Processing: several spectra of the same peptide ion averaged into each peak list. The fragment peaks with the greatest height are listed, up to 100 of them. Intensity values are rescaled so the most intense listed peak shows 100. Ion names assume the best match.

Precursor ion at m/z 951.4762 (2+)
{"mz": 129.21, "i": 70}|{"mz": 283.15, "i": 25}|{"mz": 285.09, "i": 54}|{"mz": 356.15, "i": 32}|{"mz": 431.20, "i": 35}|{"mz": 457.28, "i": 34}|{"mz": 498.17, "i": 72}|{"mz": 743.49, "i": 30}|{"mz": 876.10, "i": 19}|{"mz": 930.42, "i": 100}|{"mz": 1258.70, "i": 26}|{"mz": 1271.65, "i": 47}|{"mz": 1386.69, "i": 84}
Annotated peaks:
- y8, 930.42
- y12, 1386.69
- b5-18, 498.17
- y1-18, 129.21
- y2-18, 285.09
- y11, 1271.65
- y13(2+), 743.49
Likeliest peptide: EDATVDDLIDVIEGNRK (confidence 90%)
Monoisotopic mass: 1900.9378 Da | Bond coverage: 4 of 16

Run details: The biological source of the sample is Zea mays. For these spectra the fragmentation method was HCD. Fragment masses are of low resolution, good to about 0.5 m/z.